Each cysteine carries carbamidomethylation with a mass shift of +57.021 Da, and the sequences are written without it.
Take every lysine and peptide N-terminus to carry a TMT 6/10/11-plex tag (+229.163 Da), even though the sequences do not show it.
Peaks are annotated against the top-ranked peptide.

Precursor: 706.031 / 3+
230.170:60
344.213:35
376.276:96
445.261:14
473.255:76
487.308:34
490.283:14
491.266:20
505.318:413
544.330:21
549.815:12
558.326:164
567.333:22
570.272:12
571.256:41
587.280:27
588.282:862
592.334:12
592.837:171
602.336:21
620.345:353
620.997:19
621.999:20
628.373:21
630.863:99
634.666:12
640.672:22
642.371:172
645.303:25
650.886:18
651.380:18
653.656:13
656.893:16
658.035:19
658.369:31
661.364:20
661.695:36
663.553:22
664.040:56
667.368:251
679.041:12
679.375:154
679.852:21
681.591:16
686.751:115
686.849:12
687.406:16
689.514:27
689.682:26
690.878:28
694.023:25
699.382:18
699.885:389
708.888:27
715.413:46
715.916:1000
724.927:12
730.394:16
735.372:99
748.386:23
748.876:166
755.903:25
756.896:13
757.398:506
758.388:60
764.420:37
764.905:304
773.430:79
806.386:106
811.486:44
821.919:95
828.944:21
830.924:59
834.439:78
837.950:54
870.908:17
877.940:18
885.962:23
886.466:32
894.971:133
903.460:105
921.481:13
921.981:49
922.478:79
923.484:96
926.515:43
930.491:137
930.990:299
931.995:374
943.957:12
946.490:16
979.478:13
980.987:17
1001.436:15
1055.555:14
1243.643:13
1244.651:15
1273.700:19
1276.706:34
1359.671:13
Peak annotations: {"y1": 376.276, "y2": 505.318, "y3": 620.345, "y4": 735.372, "y5": 834.439, "y6": 1001.436, "y7²⁺": 679.852, "y9²⁺": 764.905, "b1": 344.213, "b2": 473.255, "b3": 588.282, "b4": 645.303, "b5": 758.388, "b6²⁺": 558.326, "b9²⁺": 748.876, "b10²⁺": 806.386, "b11²⁺": 870.908, "y2-H2O": 487.308, "y3-H2O": 602.336, "y6-H3PO4": 903.460, "y7-H3PO4²⁺": 630.863, "y8-H3PO4²⁺": 687.406, "y9-H3PO4²⁺": 715.916, "y9-H2O²⁺": 755.903, "y10-H3PO4²⁺": 773.430, "y11-H3PO4²⁺": 837.950, "y11-H2O²⁺": 877.940, "b3-H2O": 570.272, "b3-NH3": 571.256, "b6-NH3²⁺": 549.815, "b7-H3PO4²⁺": 592.837, "b8-H3PO4²⁺": 642.371, "b9-H3PO4²⁺": 699.885, "b10-H3PO4²⁺": 757.398, "b11-H3PO4²⁺": 821.919, "a2": 445.261, "a5": 730.394, "tag ion": 230.170}
Peptide: NEDGIKS[Phospho]VDDEK
Estimated confidence: almost certain
Other possibilities: nothing close
Mods: phosphorylation on S7 | Monoisotopic mass: 2115.0705 Da | Matched intensity: 67% | Bonds covered: 11 of 11 | Source protein: Flap endonuclease 1 (FEN1, Q7K734) | Location: 437-448 | Species: Plasmodium falciparum | Measured neutral mass: 2115.071 Da | Residues the ladder does not order: none

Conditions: The biological material was derived from Plasmodium falciparum 3D7. Recorded for this sample: strain: 3D7 DiCre PP7-HA:loxP; material: schizonts (saponin-lysed parasite pellet); medium: RPMI 1640 with Albumax II in human erythrocytes; extract: SMOAC phosphopeptide enrichment, basic reversed-phase fractionation; tmt channels: vehicle (DMSO) vs rapamycin-induced PP7 disruption, 5 each; fraction: fraction 4. For digestion, trypsin was used. Instrument = Orbitrap Eclipse; fragmentation = CID.